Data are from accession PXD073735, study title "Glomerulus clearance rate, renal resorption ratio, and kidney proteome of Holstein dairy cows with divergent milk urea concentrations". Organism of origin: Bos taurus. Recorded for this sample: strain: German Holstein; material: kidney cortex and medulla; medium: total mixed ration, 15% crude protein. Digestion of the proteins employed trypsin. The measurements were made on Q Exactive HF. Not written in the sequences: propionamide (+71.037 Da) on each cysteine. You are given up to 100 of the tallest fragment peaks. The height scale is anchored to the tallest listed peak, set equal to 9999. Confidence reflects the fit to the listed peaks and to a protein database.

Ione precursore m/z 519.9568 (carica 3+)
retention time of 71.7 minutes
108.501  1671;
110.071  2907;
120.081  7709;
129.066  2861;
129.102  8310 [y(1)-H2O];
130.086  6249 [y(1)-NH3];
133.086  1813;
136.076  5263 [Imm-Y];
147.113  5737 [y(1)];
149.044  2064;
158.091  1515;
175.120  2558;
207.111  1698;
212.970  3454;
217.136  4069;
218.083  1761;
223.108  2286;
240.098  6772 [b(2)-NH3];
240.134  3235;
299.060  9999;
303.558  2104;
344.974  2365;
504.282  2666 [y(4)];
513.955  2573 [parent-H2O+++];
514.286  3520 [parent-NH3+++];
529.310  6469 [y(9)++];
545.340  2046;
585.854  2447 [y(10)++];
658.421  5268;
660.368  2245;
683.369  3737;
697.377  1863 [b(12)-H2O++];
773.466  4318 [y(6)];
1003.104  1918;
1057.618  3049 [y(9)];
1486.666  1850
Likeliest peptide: QQMLGNLLRPPYK - 0.90
Modifications: none
Molecular formula: C70H116N20O18S
Precursor error: -0.7 ppm
Matched intensity: 45%
Backbone bonds with an ion: 5 of 12
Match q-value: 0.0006
Neutral mass: 1556.849 Da
Residues whose order the peaks leave open: Q1-M3, G5-L7, L8-R9, P10-Y12